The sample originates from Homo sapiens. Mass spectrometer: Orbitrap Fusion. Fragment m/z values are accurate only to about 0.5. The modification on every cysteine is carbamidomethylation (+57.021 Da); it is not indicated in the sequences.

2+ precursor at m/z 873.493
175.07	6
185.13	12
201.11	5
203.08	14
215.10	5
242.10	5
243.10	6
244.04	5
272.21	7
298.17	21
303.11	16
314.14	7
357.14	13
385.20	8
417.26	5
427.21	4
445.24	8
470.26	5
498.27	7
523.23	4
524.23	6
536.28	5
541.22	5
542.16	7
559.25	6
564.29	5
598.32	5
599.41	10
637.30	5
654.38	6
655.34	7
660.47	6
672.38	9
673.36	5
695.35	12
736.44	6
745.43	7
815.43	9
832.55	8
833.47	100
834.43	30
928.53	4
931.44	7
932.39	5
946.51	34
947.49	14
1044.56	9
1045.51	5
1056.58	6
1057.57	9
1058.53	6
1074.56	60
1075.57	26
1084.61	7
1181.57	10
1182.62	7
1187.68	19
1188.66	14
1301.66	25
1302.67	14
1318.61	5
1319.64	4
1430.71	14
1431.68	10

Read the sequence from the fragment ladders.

Precursor (2+) at m/z 873.493: neutral mass 1744.971 Da.

The y ions, taken from the C-terminus, build up from water plus a proton (19.018):
y? 185.13: +166.11 = an open gap
y? 272.21: +87.08 = S
y? 385.20: +112.99 = L/I
y? 498.27: +113.07 = L/I
y? 599.41: +101.14 = T
y? 736.44: +137.03 = H
y? 833.47: +97.03 = P
y? 946.51: +113.04 = L/I
y? 1074.56: +128.05 = K/Q
y? 1187.68: +113.12 = L/I
y? 1301.66: +113.98 = N
y? 1430.71: +129.05 = E
Last y -> MH+ (whole peptide): 315.27 = a mass that would fit E + W

b ladder, read from the N-terminal end, beginning with a proton (1.007):
b2 203.08: +202.07 = a mass that would fit A + M, or D + S, or T + T
b4 445.24: +242.16 = a mass that would fit E + L/I, or K/Q + N
b5 559.25: +114.01 = N
b6 672.38: +113.13 = L/I

Given the precursor mass, the b ion at 203.08 and the y ion at 1430.71 break bonds that are 113.20 apart: L/I

So far the sequence reads (202.07 Da)LENL(K/Q)LPHTLLS(166.11 Da), with masses in place of the unread parts. L = Leu or Ile.

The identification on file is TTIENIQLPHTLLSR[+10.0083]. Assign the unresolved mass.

202.07: TT, 202.095 by calculation
166.11: R[+10.0083], 166.109 by calculation
The whole peptide comes to 1744.971 Da, against 1744.971 measured.

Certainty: 0.99
Assigned peaks: 175.07 a2; 185.13 y1; 203.08 b2; 272.21 y2; 298.17 b3-H2O; 385.20 y3; 427.21 b4-H2O; 445.24 b4; 498.27 y4; 541.22 b5-H2O; 542.16 b5-NH3; 559.25 b5; 599.41 y5; 654.38 b6-H2O; 655.34 b6-NH3; 672.38 b6; 673.36 b6 isotope; 736.44 y6; 815.43 y7-H2O; 833.47 y7; 834.43 y7 isotope; 928.53 y8-H2O; 946.51 y8; 947.49 y8 isotope; 1056.58 y9-H2O; 1057.57 y9-NH3; 1058.53 y9-NH3 isotope; 1074.56 y9; 1075.57 y9 isotope; 1187.68 y10; 1188.66 y10 isotope; 1301.66 y11; 1302.67 y11 isotope; 1430.71 y12; 1431.68 y12 isotope